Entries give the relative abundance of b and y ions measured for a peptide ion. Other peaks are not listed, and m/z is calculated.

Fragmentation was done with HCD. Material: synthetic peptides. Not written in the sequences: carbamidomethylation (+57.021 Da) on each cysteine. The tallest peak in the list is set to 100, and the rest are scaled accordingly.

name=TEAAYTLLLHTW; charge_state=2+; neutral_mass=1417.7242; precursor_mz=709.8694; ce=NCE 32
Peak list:
1. [205.097, 8] y1
2. [231.098, 100] b2
3. [302.135, 79] b3
4. [306.145, 17] y2
5. [373.172, 19] b4
6. [443.204, 53] y3
7. [523.787, 1] y8++
8. [536.235, 2] b5
9. [556.288, 17] y4
10. [669.372, 19] y5
11. [782.456, 16] y6
12. [863.451, 1] b8
13. [883.504, 39] y7
14. [1046.567, 27] y8
15. [1113.594, 2] b10
16. [1117.604, 17] y9
17. [1188.641, 25] y10
18. [1214.642, 1] b11
$$$$

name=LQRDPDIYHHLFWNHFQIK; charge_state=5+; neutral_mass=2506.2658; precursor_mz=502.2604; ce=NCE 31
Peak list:
1. [147.113, 74] y1
2. [199.629, 11] b3++
3. [242.150, 19] b2
4. [257.143, 94] b4++
5. [260.197, 41] y2
6. [305.669, 3] b5++
7. [336.695, 46] y5++
8. [363.182, 29] b6++
9. [388.255, 17] y3
10. [393.716, 4] y6++
11. [419.725, 3] b7++
12. [425.879, 3] b10+++
13. [457.244, 51] y10+++
14. [486.756, 20] y7++
15. [502.930, 37] y11+++
16. [513.278, 100] b4
17. [535.324, 77] y4
18. [557.284, 35] y12+++
19. [560.290, 41] y8++
20. [569.786, 14] b9++
21. [594.979, 15] y13+++
22. [612.637, 4] b14+++
23. [616.832, 42] y9++
24. [633.321, 20] y14+++
25. [638.315, 44] b10++
26. [658.324, 8] b15+++
27. [665.672, 42] y15+++
28. [672.383, 50] y5
29. [685.362, 74] y10++
30. [694.857, 18] b11++
31. [707.346, 19] b16+++
32. [725.358, 98] b6
33. [750.033, 4] b17+++
34. [753.891, 32] y11++
35. [768.391, 11] b12++
36. [786.426, 34] y6
37. [835.423, 32] y12++
38. [838.442, 13] b7
39. [861.431, 4] b13++
40. [891.965, 9] y13++
41. [918.452, 10] b14++
42. [949.478, 12] y14++
43. [972.505, 30] y7
44. [1001.505, 24] b8
45. [1119.573, 23] y8
46. [1138.564, 4] b9
47. [1232.657, 5] y9
48. [1369.716, 4] y10
$$$$

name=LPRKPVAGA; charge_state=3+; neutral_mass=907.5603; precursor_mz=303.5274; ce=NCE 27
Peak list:
1. [147.076, 31] y2
2. [218.114, 8] y3
3. [296.700, 2] b5++
4. [346.234, 3] b6++
5. [349.719, 1] y7++
6. [367.245, 3] b3
7. [381.753, 2] b7++
8. [398.245, 100] y8++
9. [410.264, 11] b8++
10. [414.235, 2] y5
11. [495.340, 8] b4
12. [542.330, 2] y6
$$$$

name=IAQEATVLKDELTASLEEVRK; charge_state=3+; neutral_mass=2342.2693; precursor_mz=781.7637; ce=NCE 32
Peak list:
1. [147.113, 8] y1
2. [185.128, 43] b2
3. [303.214, 13] y2
4. [313.187, 41] b3
5. [387.229, 10] y6++
6. [402.282, 28] y3
7. [430.745, 17] y7++
8. [442.230, 18] b4
9. [466.264, 14] y8++
10. [513.267, 9] b5
11. [516.788, 18] y9++
12. [531.325, 32] y4
13. [535.298, 4] b10++
14. [573.330, 3] y10++
15. [599.819, 6] b11++
16. [614.314, 7] b6
17. [637.851, 4] y11++
18. [656.361, 3] b12++
19. [660.367, 72] y5
20. [695.365, 26] y12++
21. [706.885, 6] b13++
22. [713.383, 8] b7
23. [742.404, 4] b14++
24. [759.412, 36] y13++
25. [773.452, 41] y6
26. [815.954, 39] y14++
27. [826.467, 6] b8
28. [842.462, 4] b16++
29. [860.484, 100] y7
30. [865.488, 25] y15++
31. [906.983, 7] b17++
32. [916.012, 52] y16++
33. [931.521, 77] y8
34. [951.531, 60] y17++
35. [1016.052, 69] y18++
36. [1032.568, 68] y9
37. [1069.589, 5] b10
38. [1080.081, 30] y19++
39. [1099.089, 5] b20++
40. [1115.600, 40] y20++
41. [1145.652, 17] y10
42. [1198.631, 21] b11
43. [1274.695, 13] y11
44. [1311.715, 6] b12
45. [1389.722, 27] y12
46. [1517.817, 14] y13
47. [1630.901, 8] y14
$$$$

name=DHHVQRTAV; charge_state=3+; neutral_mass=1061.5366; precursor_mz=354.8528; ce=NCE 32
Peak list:
1. [118.086, 34] y1
2. [189.123, 10] y2
3. [195.580, 15] b3++
4. [253.093, 100] b2
5. [387.194, 18] b6++
6. [390.152, 70] b3
7. [405.733, 11] y7++
8. [437.718, 13] b7++
9. [446.272, 30] y4
10. [489.220, 8] b4
11. [574.331, 82] y5
12. [673.399, 25] y6
$$$$

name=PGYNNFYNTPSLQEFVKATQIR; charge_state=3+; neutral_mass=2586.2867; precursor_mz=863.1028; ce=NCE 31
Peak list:
1. [155.081, 34] b2
2. [175.119, 36] y1
3. [318.145, 23] b3
4. [432.188, 34] b4
5. [517.309, 19] y4
6. [588.346, 69] y5
7. [610.343, 18] y10++
8. [693.299, 23] b6
9. [716.441, 85] y6
10. [758.928, 100] y13++
11. [809.452, 42] y14++
12. [815.510, 24] y7
13. [866.473, 45] y15++
14. [948.005, 49] y16++
15. [962.578, 47] y8
16. [1021.539, 30] y17++
17. [1071.453, 27] b9
18. [1078.560, 18] y18++
19. [1091.621, 40] y9
20. [1219.679, 33] y10
21. [1516.848, 23] y13
$$$$

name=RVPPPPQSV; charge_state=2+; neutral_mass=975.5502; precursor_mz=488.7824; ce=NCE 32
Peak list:
1. [118.086, 13] y1
2. [205.118, 52] y2
3. [225.645, 100] b4++
4. [256.177, 78] b2
5. [274.171, 84] b5++
6. [322.698, 14] b6++
7. [333.177, 1] y3
8. [353.230, 58] b3
9. [386.727, 7] b7++
10. [430.230, 14] y4
11. [430.243, 14] b8++
12. [450.282, 33] b4
13. [527.282, 20] y5
14. [547.335, 23] b5
15. [624.335, 10] y6
16. [644.388, 2] b6
17. [721.388, 11] y7
18. [772.446, 57] b7
19. [859.478, 6] b8
$$$$

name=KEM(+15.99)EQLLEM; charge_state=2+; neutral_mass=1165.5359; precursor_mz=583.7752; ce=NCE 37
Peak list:
1. [150.058, 100] y1
2. [258.145, 5] b2
3. [267.615, 2] b4++
4. [279.101, 9] y2
5. [331.644, 15] b5++
6. [388.186, 4] b6++
7. [392.185, 2] y3
8. [534.223, 15] b4
9. [662.281, 60] b5
10. [775.365, 80] b6
11. [888.450, 17] b7
12. [1017.492, 4] b8
$$$$